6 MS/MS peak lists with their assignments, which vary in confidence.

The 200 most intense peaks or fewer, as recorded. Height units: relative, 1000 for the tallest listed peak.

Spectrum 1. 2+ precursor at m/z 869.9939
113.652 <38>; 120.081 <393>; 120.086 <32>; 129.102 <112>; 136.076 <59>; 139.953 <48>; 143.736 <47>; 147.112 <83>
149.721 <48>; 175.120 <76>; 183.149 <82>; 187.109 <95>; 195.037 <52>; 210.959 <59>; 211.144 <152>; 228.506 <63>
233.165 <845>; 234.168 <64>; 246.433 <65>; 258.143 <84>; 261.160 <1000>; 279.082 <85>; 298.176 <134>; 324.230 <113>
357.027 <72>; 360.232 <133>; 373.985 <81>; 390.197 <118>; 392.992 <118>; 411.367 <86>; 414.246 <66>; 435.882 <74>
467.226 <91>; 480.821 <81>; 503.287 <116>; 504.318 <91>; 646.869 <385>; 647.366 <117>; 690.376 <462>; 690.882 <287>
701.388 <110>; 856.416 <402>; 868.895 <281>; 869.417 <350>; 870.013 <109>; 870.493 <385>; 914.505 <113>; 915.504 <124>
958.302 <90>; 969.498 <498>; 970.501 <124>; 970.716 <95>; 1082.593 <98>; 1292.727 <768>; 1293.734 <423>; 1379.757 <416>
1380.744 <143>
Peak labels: 147.112 = y1 +K, 390.197 = y3 +NQ[+0.9840], 503.287 = y4 +I, 856.416 = y7 +SHE, 969.498 = y8 +I, 1082.593 = y9 +I, 1292.727 = y11 +PL, 646.869 = y11²⁺, 1379.757 = y12 +S, 690.376 = y12²⁺, 261.160 = b2 +FL, 360.232 = b3 +V, 129.102 = y1-H2O, 258.143 = y2-H2O, 233.165 = a2, 183.149 = internal-PL-CO, 187.109 = internal-VS, 211.144 = internal-PL, 298.176 = internal-SPL, 324.230 = internal-PLI, 467.226 = internal-ISHE, 120.081 = immonium F, 234.168 = a2 13C, 647.366 = y11²⁺ 13C, 690.882 = y12²⁺ 13C, 970.501 = y8 13C, 1293.734 = y11 13C
Candidates, best first:
#1 FLVSPLIISHEINQ[+0.9840]K: 90%
#2 FLVSPLIISHEIN[+0.9840]QK: 5%
Calculated monoisotopic mass: 1737.9665 Da
Cleavages seen: 9 of 14
Protein's organism: Homo sapiens

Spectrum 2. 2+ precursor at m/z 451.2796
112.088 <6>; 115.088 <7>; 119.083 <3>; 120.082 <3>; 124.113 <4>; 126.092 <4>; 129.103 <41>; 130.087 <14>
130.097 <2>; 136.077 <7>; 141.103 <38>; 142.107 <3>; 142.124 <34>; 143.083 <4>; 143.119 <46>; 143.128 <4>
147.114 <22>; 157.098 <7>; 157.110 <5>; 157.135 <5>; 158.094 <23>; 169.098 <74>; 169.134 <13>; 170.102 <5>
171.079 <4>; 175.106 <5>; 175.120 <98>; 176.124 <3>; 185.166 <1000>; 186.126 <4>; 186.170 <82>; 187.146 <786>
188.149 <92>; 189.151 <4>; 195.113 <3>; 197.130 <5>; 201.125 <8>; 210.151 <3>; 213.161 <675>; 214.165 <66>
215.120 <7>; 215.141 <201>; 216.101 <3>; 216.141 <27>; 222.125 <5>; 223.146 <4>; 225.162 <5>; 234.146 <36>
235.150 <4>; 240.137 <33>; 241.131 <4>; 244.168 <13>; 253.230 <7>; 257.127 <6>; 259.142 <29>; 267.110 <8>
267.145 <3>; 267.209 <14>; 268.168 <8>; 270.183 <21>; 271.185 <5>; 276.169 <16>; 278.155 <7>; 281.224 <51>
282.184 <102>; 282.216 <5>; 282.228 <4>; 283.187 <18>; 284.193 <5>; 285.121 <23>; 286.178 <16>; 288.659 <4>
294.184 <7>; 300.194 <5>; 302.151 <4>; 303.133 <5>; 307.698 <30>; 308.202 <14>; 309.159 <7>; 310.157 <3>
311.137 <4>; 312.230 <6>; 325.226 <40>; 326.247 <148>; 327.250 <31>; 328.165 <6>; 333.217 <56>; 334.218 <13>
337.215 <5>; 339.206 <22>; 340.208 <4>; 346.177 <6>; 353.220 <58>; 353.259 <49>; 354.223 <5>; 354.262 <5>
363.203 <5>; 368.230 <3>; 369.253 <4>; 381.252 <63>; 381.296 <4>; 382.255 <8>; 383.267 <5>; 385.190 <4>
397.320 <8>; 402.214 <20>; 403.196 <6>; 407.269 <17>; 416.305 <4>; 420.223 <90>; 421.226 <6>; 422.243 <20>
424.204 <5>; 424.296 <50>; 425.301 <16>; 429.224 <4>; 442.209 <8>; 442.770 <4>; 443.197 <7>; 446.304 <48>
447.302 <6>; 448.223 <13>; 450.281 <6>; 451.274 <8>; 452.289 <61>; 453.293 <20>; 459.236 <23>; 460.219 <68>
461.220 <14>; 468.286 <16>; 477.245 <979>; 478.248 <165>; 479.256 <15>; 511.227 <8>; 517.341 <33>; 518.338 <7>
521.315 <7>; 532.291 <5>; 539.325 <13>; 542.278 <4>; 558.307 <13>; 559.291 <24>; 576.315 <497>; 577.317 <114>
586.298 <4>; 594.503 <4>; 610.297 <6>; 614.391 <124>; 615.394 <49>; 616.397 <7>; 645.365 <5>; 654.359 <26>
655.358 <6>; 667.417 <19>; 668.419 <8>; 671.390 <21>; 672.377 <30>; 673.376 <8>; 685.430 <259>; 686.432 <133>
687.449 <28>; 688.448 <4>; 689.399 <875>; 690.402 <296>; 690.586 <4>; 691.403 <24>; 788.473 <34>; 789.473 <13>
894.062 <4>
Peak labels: 175.120 = y1 +R, 276.169 = y2 +T, 363.203 = y3 +S, 420.223 = y4 +G, 477.245 = y5 +G, 576.315 = y6 +V, 288.659 = y6²⁺, 689.399 = y7 +L, 788.473 = y8 +V, 213.161 = b2 +LV, 326.247 = b3 +L, 157.110 = y1-H2O, 158.094 = y1-NH3, 259.142 = y2-NH3, 346.177 = y3-NH3, 402.214 = y4-H2O, 403.196 = y4-NH3, 459.236 = y5-H2O, 460.219 = y5-NH3, 558.307 = y6-H2O, 559.291 = y6-NH3, 671.390 = y7-H2O, 672.377 = y7-NH3, 185.166 = a2, 442.770 = precursor-NH3²⁺, 129.103 = internal-VG-CO, 157.098 = internal-VG, 270.183 = internal-LVG, 303.133 = internal-GGST, 312.230 = internal-VLV, 369.253 = internal-VLVG, 112.088 = immonium R-NH3, 176.124 = y1 13C, 186.170 = a2 13C, 214.165 = b2 13C, 271.185 = internal-LVG 13C, 327.250 = b3 13C, 421.226 = y4 13C, 461.220 = y5-NH3 13C, 478.248 = y5 13C, 479.256 = y5 13C2, 577.317 = y6 13C, 673.376 = y7-NH3 13C, 690.402 = y7 13C, 691.403 = y7 13C2, 789.473 = y8 13C
Candidates, best first:
#1 LVLVGGSTR: 50%
#2 IVLVGGSTR: 50%

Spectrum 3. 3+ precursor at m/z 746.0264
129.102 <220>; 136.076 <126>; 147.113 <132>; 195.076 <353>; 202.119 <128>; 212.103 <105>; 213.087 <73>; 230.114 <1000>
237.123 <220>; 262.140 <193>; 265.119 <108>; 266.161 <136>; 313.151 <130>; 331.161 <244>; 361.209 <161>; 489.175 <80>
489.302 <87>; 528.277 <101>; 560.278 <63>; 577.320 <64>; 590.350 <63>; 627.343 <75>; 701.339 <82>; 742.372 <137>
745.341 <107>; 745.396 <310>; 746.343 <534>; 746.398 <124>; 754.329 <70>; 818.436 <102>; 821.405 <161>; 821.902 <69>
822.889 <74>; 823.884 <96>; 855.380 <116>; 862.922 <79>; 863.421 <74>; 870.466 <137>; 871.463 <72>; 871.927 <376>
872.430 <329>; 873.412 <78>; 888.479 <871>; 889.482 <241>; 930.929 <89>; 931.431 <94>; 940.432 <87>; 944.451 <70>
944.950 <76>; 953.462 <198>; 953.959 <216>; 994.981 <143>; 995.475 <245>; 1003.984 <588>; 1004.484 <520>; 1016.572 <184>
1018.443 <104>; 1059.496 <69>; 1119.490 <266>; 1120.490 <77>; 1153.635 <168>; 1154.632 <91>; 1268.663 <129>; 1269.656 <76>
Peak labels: 147.113 = y1 +K, 262.140 = y2 +D, 361.209 = y3 +V, 489.302 = y4 +K, 590.350 = y5 +T, 888.479 = y8 +PSN, 1016.572 = y9 +K, 1153.635 = y10 +H, 577.320 = y10²⁺, 1268.663 = y11 +D, 821.405 = y14²⁺ +C[+57.0215]NV, 871.927 = y15²⁺ +T, 953.462 = y16²⁺ +Y, 1003.984 = y17²⁺ +T, 230.114 = b2 +TQ, 331.161 = b3 +T, 129.102 = y1-H2O, 870.466 = y8-H2O, 862.922 = y15-H2O²⁺, 944.451 = y16-H2O²⁺, 994.981 = y17-H2O²⁺, 995.475 = y17-NH3²⁺, 1059.496 = y18-NH3²⁺, 212.103 = b2-H2O, 213.087 = b2-NH3, 313.151 = b3-H2O, 202.119 = a2, 237.123 = internal-TY-CO, 265.119 = internal-TY, 266.161 = internal-HK, 489.175 = internal-C[+57.0215]NVD, 528.277 = internal-PSNTK, 627.343 = internal-PSNTKV, 136.076 = immonium Y, 821.902 = y14²⁺ 13C, 863.421 = y15-H2O²⁺ 13C, 871.463 = y8-H2O 13C, 872.430 = y15²⁺ 13C, 889.482 = y8 13C, 944.950 = y16-H2O²⁺ 13C, 953.959 = y16²⁺ 13C, 1004.484 = y17²⁺ 13C, 1154.632 = y10 13C, 1269.656 = y11 13C
Candidates, best first:
#1 TQTYTC[+57.0215]NVDHKPSNTKVDK: 99%
Calculated monoisotopic mass: 2235.0590 Da
Cleavages seen: 13 of 18
Protein's organism: Homo sapiens

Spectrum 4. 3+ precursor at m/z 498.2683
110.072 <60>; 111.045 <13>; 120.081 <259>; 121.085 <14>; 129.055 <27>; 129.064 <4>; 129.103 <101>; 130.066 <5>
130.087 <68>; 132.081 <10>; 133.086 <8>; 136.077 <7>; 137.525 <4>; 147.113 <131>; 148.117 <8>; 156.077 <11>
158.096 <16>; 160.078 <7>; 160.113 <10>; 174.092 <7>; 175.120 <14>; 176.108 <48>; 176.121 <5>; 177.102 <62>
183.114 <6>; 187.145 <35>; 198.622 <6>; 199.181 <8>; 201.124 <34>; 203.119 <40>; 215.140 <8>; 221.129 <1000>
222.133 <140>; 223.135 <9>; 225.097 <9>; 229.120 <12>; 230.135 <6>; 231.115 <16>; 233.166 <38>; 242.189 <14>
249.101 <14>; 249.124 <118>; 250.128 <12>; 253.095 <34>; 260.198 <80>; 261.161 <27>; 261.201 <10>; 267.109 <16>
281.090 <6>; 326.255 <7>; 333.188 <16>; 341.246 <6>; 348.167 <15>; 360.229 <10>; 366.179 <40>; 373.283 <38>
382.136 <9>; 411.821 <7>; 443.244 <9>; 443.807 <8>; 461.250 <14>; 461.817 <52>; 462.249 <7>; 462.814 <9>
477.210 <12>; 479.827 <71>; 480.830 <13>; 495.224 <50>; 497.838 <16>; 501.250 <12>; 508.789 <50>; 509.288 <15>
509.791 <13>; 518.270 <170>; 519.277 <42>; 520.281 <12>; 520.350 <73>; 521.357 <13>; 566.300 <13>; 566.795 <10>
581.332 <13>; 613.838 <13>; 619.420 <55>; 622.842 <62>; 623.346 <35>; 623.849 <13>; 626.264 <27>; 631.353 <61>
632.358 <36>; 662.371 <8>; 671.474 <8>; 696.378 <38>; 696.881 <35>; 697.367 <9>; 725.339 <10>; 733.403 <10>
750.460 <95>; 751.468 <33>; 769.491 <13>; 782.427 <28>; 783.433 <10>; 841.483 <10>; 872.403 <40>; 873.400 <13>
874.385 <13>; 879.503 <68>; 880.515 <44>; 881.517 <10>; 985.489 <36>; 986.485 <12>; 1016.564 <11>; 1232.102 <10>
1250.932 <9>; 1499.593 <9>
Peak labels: 147.113 = y1 +K, 260.198 = y2 +L, 373.283 = y3 +L, 187.145 = y3²⁺, 520.350 = y4 +F, 619.420 = y5 +V, 750.460 = y6 +M, 879.503 = y7 +E, 1016.564 = y8 +H, 508.789 = y8²⁺, 566.300 = y9²⁺ +D, 622.842 = y10²⁺ +L, 696.378 = y11²⁺ +F, 249.124 = b2 +TF, 874.385 = b7, 129.103 = y1-H2O, 130.087 = y1-NH3, 242.189 = y2-H2O, 613.838 = y10-H2O²⁺, 231.115 = b2-H2O, 221.129 = a2, 201.124 = internal-LD-CO, 225.097 = internal-DH-CO, 229.120 = internal-LD, 233.166 = internal-FL-CO, 249.101 = internal-HE-H2O, 253.095 = internal-DH, 261.161 = internal-FL, 267.109 = internal-HE, 360.229 = internal-VFL, 366.179 = internal-LDH, 382.136 = internal-DHE, 495.224 = internal-LDHE, 110.072 = immonium H, 120.081 = immonium F, 121.085 = immonium F 13C, 148.117 = y1 13C, 222.133 = a2 13C, 223.135 = a2 13C2, 250.128 = b2 13C, 261.201 = y2 13C, 509.288 = y8²⁺ 13C, 509.791 = y8²⁺ 13C2, 521.357 = y4 13C, 623.346 = y10²⁺ 13C, 623.849 = y10²⁺ 13C2, 696.881 = y11²⁺ 13C, 751.468 = y6 13C
Candidates, best first:
#1 TFLDHEMVFLLK: 99%
Calculated monoisotopic mass: 1491.7796 Da
Cleavages seen: 11 of 11
Protein's organism: Homo sapiens

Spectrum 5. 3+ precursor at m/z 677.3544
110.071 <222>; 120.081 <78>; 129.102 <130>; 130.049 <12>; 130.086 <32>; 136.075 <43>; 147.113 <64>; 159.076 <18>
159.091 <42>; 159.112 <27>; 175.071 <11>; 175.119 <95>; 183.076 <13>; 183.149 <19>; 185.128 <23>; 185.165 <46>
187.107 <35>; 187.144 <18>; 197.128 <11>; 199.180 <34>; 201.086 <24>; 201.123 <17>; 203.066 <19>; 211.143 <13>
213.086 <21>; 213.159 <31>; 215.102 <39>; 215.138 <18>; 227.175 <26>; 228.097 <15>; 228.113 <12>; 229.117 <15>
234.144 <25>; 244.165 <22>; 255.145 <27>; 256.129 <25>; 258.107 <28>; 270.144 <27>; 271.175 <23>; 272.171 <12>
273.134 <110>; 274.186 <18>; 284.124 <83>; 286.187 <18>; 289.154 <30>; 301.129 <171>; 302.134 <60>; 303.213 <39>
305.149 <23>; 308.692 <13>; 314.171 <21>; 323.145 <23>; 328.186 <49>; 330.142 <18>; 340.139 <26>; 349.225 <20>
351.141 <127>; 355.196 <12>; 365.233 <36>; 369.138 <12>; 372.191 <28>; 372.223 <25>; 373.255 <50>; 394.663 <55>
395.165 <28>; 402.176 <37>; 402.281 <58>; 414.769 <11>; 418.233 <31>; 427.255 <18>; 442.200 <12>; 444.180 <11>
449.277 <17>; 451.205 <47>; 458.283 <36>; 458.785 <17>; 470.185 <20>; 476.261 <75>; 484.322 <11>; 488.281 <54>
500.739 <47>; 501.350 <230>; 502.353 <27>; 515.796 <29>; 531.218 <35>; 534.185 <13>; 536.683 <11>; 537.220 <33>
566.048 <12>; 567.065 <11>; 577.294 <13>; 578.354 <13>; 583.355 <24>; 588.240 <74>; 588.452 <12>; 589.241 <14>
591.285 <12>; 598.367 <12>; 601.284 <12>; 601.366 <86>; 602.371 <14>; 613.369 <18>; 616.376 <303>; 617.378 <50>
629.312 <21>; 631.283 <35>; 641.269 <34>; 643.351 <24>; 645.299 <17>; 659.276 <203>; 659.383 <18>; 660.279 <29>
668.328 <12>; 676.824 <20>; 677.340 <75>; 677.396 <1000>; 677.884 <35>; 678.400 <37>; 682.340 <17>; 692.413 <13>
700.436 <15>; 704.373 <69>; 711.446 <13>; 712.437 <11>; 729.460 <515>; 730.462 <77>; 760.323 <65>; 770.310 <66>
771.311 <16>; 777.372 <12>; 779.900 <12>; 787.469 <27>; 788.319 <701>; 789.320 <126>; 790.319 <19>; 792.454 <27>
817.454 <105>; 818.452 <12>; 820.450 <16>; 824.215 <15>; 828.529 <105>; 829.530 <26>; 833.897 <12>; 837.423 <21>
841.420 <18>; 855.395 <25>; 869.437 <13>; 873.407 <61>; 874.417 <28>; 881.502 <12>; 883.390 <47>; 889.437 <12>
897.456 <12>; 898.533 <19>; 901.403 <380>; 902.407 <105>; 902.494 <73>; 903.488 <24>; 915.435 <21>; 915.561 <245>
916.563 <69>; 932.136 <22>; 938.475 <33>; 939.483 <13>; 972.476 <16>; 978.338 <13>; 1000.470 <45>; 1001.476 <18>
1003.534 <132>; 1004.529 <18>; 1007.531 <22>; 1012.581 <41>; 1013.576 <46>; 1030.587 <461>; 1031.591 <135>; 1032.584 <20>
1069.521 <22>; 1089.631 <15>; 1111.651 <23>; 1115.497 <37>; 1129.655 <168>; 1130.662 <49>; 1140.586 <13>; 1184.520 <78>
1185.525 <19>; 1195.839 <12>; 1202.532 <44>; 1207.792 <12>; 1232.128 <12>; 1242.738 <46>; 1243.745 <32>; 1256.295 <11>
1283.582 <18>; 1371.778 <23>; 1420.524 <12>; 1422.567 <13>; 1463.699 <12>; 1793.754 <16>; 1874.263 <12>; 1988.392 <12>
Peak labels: 147.113 = y1 +K, 303.213 = y2 +R, 402.281 = y3 +V, 501.350 = y4 +V, 616.376 = y5 +D, 308.692 = y5²⁺, 729.460 = y6 +L, 365.233 = y6²⁺, 828.529 = y7 +V, 414.769 = y7²⁺, 915.561 = y8 +S, 458.283 = y8²⁺, 1030.587 = y9 +D, 515.796 = y9²⁺, 1129.655 = y10 +V, 1242.738 = y11 +L, 1371.778 = y12 +E, 301.129 = b2 +HY, 402.176 = b3 +T, 531.218 = b4 +E, 588.240 = b5 +G, 659.276 = b6 +A, 330.142 = b6²⁺, 788.319 = b7 +E, 394.663 = b7²⁺, 901.403 = b8 +L, 451.205 = b8²⁺, 1000.470 = b9 +V, 500.739 = b9²⁺, 1115.497 = b10 +D, 1202.532 = b11 +S, 129.102 = y1-H2O, 130.086 = y1-NH3, 286.187 = y2-NH3, 484.322 = y4-NH3, 598.367 = y5-H2O, 711.446 = y6-H2O, 712.437 = y6-NH3, 898.533 = y8-NH3, 449.277 = y8-H2O²⁺, 1012.581 = y9-H2O, 1111.651 = y10-H2O, 641.269 = b6-H2O, 770.310 = b7-H2O, 883.390 = b8-H2O, 442.200 = b8-H2O²⁺, 1184.520 = b11-H2O, 1283.582 = b12-H2O, 273.134 = a2, 631.283 = a6, 760.323 = a7, 873.407 = a8, 972.476 = a9, 159.112 = internal-SV-CO, 175.071 = internal-DS-CO, 183.076 = internal-AE-H2O, 185.165 = internal-LV-CO, 187.107 = internal-SV, 201.086 = internal-AE, 201.123 = internal-LD-CO, 203.066 = internal-DS, 213.159 = internal-LV, 215.102 = internal-VD, 229.117 = internal-LD, 258.107 = internal-EGA, 284.124 = internal-VDS-H2O, 302.134 = internal-VDS, 314.171 = internal-AEL, 328.186 = internal-LVD, 427.255 = internal-VLDV, 110.071 = immonium H, 136.075 = immonium Y, 395.165 = b7²⁺ 13C, 458.785 = y8²⁺ 13C, 502.353 = y4 13C, 589.241 = b5 13C, 617.378 = y5 13C, 660.279 = b6 13C, 730.462 = y6 13C, 771.311 = b7-H2O 13C, 789.320 = b7 13C, 790.319 = b7 13C2, 829.530 = y7 13C, 874.417 = a8 13C, 902.407 = b8 13C, 916.563 = y8 13C, 1001.476 = b9 13C, 1013.576 = y9-H2O 13C, 1031.591 = y9 13C, 1130.662 = y10 13C, 1185.525 = b11-H2O 13C, 1243.745 = y11 13C
Candidates, best first:
#1 HYTEGAELVDSVLDVVRK: 99%
Calculated monoisotopic mass: 2029.0480 Da
Cleavages seen: 16 of 17

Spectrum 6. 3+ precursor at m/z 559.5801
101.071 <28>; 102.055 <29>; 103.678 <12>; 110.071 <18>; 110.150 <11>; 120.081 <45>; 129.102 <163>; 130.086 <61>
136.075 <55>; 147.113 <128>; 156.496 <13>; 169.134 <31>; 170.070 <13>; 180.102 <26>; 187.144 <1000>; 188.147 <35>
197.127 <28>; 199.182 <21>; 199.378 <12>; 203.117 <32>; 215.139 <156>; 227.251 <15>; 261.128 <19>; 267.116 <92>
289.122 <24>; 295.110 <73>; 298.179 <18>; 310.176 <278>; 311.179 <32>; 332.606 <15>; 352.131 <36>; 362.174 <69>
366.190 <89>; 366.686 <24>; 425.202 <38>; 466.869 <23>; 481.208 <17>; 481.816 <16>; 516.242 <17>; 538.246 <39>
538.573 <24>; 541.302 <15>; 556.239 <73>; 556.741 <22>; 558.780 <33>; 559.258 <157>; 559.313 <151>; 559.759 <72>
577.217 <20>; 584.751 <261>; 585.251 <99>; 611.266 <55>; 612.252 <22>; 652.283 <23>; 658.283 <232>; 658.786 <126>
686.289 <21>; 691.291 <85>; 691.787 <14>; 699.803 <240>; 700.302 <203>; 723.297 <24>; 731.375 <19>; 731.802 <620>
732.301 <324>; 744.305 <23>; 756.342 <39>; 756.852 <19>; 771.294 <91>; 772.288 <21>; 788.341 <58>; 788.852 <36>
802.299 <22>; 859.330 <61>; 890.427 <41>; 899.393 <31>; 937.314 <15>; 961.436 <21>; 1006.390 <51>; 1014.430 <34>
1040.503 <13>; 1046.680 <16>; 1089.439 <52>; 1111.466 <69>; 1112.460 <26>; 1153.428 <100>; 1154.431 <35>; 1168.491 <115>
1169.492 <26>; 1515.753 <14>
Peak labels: 147.113 = y1 +K, 310.176 = y2 +Y, 425.202 = y3 +D, 611.266 = y5 +GE, 771.294 = y6 +C[+57.0215], 899.393 = y7 +K, 1014.430 = y8 +D, 1111.466 = y9 +P, 556.239 = y9²⁺, 1168.491 = y10 +G, 584.751 = y10²⁺, 658.283 = y11²⁺ +F, 731.802 = y12²⁺ +M[+15.9949], 788.341 = y13²⁺ +I, 215.139 = b2 +TI, 362.174 = b3 +M[+15.9949], 129.102 = y1-H2O, 130.086 = y1-NH3, 699.803 = y12-CH4SO²⁺, 756.342 = y13-CH4SO²⁺, 197.127 = b2-H2O, 187.144 = a2, 538.246 = precursor-CH4SO³⁺, 261.128 = internal-IM[+15.9949], 267.116 = internal-M[+15.9949]F-CO, 295.110 = internal-M[+15.9949]F, 352.131 = internal-M[+15.9949]FG, 102.055 = immonium E, 120.081 = immonium F, 136.075 = immonium Y, 188.147 = a2 13C, 311.179 = y2 13C, 556.741 = y9²⁺ 13C, 585.251 = y10²⁺ 13C, 658.786 = y11²⁺ 13C, 700.302 = y12-CH4SO²⁺ 13C, 732.301 = y12²⁺ 13C, 1112.460 = y9 13C, 1169.492 = y10 13C
Candidates, best first:
#1 TIM[+15.9949]FGPDKC[+57.0215]GEDYK: 99%
Calculated monoisotopic mass: 1675.7222 Da
Cleavages seen: 12 of 13
Protein's organism: Homo sapiens

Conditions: Sample source (organism): Homo sapiens. MS2 fragmentation method: HCD.